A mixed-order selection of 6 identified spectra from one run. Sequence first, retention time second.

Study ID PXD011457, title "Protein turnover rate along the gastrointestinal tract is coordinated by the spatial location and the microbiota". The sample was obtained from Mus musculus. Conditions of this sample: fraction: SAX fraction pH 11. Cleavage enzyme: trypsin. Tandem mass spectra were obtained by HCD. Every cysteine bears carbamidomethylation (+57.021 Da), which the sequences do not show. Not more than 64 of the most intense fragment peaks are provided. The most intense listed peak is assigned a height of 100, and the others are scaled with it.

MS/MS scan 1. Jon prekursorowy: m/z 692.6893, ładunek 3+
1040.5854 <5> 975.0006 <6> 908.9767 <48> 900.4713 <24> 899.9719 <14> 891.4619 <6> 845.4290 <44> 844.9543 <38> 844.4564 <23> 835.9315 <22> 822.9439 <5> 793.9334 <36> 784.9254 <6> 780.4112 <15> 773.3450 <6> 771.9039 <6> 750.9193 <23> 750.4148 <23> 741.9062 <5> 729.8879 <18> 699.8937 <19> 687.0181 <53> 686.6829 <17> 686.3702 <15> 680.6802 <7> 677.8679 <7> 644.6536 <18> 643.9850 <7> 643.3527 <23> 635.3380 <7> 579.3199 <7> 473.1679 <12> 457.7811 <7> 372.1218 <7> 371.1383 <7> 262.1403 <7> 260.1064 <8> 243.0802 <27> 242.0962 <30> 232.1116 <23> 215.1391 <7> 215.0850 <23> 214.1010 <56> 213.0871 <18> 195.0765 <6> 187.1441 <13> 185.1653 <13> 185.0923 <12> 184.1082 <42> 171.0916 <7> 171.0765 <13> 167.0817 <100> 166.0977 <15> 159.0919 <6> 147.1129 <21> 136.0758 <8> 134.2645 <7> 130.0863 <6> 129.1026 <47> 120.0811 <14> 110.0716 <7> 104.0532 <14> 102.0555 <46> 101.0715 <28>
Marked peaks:
y1+ +K	147.1129
y2+ +D	262.1403
y7++	457.7811
y9++ +NE	579.3199
y10++ +Q	643.3527
y11++ +L	699.8937
y12++ +T	750.4148
y13++ +S	793.9334
y14++ +T	844.4564
y15++ +E	908.9767
b2+ +QM	260.1064
y1-H2O+	129.1026
y1-NH3+	130.0863
y12-NH3++	741.9062
y13-H2O++	784.9254
y15-H2O++	899.9719
y15-NH3++	900.4713
b2-H2O+	242.0962
b2-NH3+	243.0802
b3-H2O+	371.1383
b3-NH3+	372.1218
b4-NH3+	473.1679
b7-H2O+	773.3450
a1+	101.0715
a2+	232.1116
parent-H2O+++	686.6829
parent-NH3+++	687.0181
int(TL-CO)	187.1441
int(TL)	215.1391
E immonium	102.0555
M immonium	104.0532
y12++ iso1	750.9193
y14++ iso1	844.9543
Best candidate: QMETSTLQNEVQRLRDK 0.99
Eluted at 82.3 min

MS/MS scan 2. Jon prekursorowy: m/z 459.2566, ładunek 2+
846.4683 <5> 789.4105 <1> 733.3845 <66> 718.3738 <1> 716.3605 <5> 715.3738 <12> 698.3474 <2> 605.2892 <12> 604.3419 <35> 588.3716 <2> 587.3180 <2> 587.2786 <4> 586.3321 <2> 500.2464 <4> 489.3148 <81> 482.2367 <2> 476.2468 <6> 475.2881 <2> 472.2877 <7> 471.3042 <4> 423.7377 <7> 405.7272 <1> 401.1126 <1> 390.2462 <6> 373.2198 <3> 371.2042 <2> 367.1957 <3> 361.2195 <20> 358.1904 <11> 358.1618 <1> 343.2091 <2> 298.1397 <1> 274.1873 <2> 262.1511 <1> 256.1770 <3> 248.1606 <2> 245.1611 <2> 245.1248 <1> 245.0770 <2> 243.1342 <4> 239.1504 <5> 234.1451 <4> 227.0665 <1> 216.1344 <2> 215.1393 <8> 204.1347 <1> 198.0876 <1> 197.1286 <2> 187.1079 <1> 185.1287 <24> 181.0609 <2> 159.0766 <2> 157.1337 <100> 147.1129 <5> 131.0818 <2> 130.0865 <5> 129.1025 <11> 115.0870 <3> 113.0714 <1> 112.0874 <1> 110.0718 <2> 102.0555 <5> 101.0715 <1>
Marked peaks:
y1+ +K	147.1129
y2+ +S	234.1451
y3+ +R	390.2462
y4+ +V	489.3148
y4++	245.1611
y5+ +D	604.3419
y6+ +E	733.3845
y6++	367.1957
y7+ +L	846.4683
y7++	423.7377
b2+ +AL	185.1287
y1-H2O+	129.1025
y1-NH3+	130.0865
y2-H2O+	216.1344
y3-NH3+	373.2198
y4-H2O+	471.3042
y4-NH3+	472.2877
y5-H2O+	586.3321
y5-NH3+	587.3180
y6-H2O+	715.3738
y6-NH3+	716.3605
y6-H2O++	358.1904
a2+	157.1337
int(LE-CO)	215.1393
int(ED-H2O)	227.0665
int(LE)	243.1342
int(ED)	245.0770
int(VR)	256.1770
int(VRS)	343.2091
int(LED)	358.1618
int(DVR)	371.2042
int(EDVR)	500.2464
E immonium	102.0555
R-NH3 immonium	112.0874
Best candidate: ALEDVRSK 0.99
Eluted at 9.2 min

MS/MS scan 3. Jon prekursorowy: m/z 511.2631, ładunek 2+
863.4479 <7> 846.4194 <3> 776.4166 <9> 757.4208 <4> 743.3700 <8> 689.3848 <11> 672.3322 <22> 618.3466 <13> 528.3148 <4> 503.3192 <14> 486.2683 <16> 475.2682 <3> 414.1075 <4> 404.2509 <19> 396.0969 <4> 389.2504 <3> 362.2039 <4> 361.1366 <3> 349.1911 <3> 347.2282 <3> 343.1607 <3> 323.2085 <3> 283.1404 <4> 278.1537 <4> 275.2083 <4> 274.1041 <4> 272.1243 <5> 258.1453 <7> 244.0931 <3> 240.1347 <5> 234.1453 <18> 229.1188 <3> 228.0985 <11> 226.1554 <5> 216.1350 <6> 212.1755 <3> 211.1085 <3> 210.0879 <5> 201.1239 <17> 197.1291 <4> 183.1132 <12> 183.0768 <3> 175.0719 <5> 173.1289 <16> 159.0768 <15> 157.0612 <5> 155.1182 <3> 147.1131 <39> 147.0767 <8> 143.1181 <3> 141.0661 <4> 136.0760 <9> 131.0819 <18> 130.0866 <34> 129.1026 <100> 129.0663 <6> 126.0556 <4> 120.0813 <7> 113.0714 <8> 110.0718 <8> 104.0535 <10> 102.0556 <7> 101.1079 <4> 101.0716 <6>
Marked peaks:
y1+ +K	147.1131
y2+ +S	234.1453
y3+ +I	347.2282
y4+ +G	404.2509
y5+ +V	503.3192
y6+ +D	618.3466
y7+ +A	689.3848
y8+ +S	776.4166
y9+ +S	863.4479
b2+ +AS	159.0768
y1-H2O+	129.1026
y1-NH3+	130.0866
y2-H2O+	216.1350
y9-NH3+	846.4194
b2-H2O+	141.0661
b3-H2O+	228.0985
a2+	131.0819
int(GIS-H2O)	240.1347
int(GIS)	258.1453
int(DVG)	272.1243
int(SAD)	274.1041
int(ADVG)	343.1607
int(SSAD)	361.1366
K immonium	101.1079
Best candidate: ASSSADVGISK 0.99
Eluted at 14.6 min

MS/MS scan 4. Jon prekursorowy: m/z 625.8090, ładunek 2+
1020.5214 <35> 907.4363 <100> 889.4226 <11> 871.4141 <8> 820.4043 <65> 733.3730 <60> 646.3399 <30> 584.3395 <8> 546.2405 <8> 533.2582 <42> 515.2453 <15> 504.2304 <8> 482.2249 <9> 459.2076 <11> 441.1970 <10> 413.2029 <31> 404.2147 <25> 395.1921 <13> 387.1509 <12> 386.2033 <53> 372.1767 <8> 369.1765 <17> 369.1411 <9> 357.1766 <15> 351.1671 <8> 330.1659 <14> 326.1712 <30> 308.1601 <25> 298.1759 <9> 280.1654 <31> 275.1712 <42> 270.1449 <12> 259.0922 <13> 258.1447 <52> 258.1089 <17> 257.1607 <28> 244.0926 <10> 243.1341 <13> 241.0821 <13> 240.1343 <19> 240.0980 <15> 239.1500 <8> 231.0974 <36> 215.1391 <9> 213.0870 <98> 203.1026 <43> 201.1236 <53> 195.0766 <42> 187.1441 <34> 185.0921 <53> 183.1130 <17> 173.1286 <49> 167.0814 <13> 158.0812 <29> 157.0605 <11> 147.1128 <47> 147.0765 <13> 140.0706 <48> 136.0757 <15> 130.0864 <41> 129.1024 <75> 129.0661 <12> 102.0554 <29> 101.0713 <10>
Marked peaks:
y1+ +K	147.1128
y2+ +Q	275.1712
y3+ +E	404.2147
y4+ +E	533.2582
y5+ +L	646.3399
y6+ +S	733.3730
y7+ +S	820.4043
y8+ +S	907.4363
y9+ +L	1020.5214
b2+ +ET	231.0974
y1-H2O+	129.1024
y1-NH3+	130.0864
y2-H2O+	257.1607
y2-NH3+	258.1447
y3-H2O+	386.2033
y4-H2O+	515.2453
y8-H2O+	889.4226
b2-H2O+	213.0870
b3-H2O+	326.1712
b4-H2O+	413.2029
a1+	102.0554
a2+	203.1026
int(LS-CO)	173.1286
int(LS-H2O)	183.1130
int(TL-CO)	187.1441
int(LS)	201.1236
int(TL)	215.1391
int(EQ-H2O)	240.0980
int(EE-H2O)	241.0821
int(LE)	243.1341
int(EQ)	258.1089
int(EE)	259.0922
int(SLE)	330.1659
int(EEQ-H2O)	369.1411
int(LEE)	372.1767
int(EEQ)	387.1509
int(SLEE)	459.2076
Q immonium	101.0713
Best candidate: ETLSSSLEEQK 0.99
Eluted at 39.1 min

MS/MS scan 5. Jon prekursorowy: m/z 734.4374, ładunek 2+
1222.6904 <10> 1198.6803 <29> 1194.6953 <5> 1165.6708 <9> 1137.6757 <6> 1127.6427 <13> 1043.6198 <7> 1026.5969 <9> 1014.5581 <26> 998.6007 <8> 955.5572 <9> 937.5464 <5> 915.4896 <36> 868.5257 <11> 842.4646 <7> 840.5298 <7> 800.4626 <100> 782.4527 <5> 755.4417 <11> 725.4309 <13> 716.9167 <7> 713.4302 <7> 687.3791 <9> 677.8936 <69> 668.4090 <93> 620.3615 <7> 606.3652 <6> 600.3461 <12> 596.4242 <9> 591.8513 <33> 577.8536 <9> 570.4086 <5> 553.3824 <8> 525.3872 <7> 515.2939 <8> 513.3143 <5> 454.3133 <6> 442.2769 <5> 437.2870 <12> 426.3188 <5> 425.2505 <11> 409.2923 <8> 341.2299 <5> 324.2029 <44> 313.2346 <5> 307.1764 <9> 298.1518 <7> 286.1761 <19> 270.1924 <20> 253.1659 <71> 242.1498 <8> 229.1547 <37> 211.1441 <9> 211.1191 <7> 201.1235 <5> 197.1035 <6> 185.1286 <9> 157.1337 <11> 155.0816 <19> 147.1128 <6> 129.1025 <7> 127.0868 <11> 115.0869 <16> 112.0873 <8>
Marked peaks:
y2+ +PL	229.1547
y3+ +G	286.1761
y4+ +R	442.2769
y5+ +A	513.3143
y6+ +S	600.3461
y7+ +L	713.4302
y8+ +S	800.4626
y9+ +D	915.4896
y10+ +V	1014.5581
y11+ +L	1127.6427
y12+ +A	1198.6803
y13++ +R	677.8936
b2+ +LR	270.1924
b3+ +A	341.2299
b4+ +L	454.3133
b5+ +V	553.3824
b6+ +D	668.4090
b7+ +S	755.4417
b8+ +L	868.5257
b9+ +S	955.5572
b10+ +A	1026.5969
b11++ +R	591.8513
b12++ +G	620.3615
y2-H2O+	211.1441
y4-NH3+	425.2505
y8-H2O+	782.4527
b2-NH3+	253.1659
b3-NH3+	324.2029
b4-NH3+	437.2870
b9-H2O+	937.5464
b11-NH3+	1165.6708
b12-NH3+	1222.6904
a3+	313.2346
a4+	426.3188
a5+	525.3872
a8+	840.5298
a10+	998.6007
parent-H2O++	725.4309
int(GP-CO)	127.0868
int(GP)	155.0816
int(AL-CO)	157.1337
int(AL)	185.1286
int(SL)	201.1235
R-NH3 immonium	112.0873
Best candidate: LRALVDSLSARGPL 0.99
Eluted at 91.9 min

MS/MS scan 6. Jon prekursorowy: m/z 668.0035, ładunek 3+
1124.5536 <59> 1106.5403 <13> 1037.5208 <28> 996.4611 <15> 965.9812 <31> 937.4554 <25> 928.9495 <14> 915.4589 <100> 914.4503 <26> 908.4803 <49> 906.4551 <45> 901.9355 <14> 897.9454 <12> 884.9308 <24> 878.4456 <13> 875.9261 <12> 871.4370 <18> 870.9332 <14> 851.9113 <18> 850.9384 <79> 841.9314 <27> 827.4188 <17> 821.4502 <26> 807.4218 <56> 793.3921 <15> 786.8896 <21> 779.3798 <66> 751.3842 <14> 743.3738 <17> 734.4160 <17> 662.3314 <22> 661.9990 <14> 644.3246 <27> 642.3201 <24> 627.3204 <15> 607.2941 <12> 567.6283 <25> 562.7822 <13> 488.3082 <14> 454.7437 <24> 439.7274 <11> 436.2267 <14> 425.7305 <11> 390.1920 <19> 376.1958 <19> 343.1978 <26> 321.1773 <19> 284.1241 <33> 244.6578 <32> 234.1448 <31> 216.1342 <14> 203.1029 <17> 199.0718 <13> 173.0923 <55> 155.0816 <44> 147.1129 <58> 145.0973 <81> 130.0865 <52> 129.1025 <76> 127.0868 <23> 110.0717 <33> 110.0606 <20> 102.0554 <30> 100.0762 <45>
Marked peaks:
y1+ +K	147.1129
y2+ +S	234.1448
y3+ +S	321.1773
y7+	734.4160
y8+ +S	821.4502
y9+ +S	908.4803
y9++	454.7437
y10+ +E	1037.5208
y11+ +S	1124.5536
y11++	562.7822
y15++	807.4218
y16++ +S	850.9384
y16+++	567.6283
y17++ +E	915.4589
y18++ +T	965.9812
y18+++	644.3246
b2+ +AT	173.0923
b6+	642.3201
b7+ +H	779.3798
b7++	390.1920
b8+ +V	878.4456
b8++	439.7274
b17++	884.9308
y1-H2O+	129.1025
y1-NH3+	130.0865
y2-H2O+	216.1342
y11-H2O+	1106.5403
y16-H2O++	841.9314
y17-H2O++	906.4551
b2-H2O+	155.0816
b3-H2O+	284.1241
b17-H2O++	875.9261
a2+	145.0973
a7+	751.3842
parent-H2O+++	661.9990
parent-NH3+++	662.3314
E immonium	102.0554
H immonium	110.0717
Best candidate: ATESPRHVSESSGRSLSSK 0.99
Eluted at 12.2 min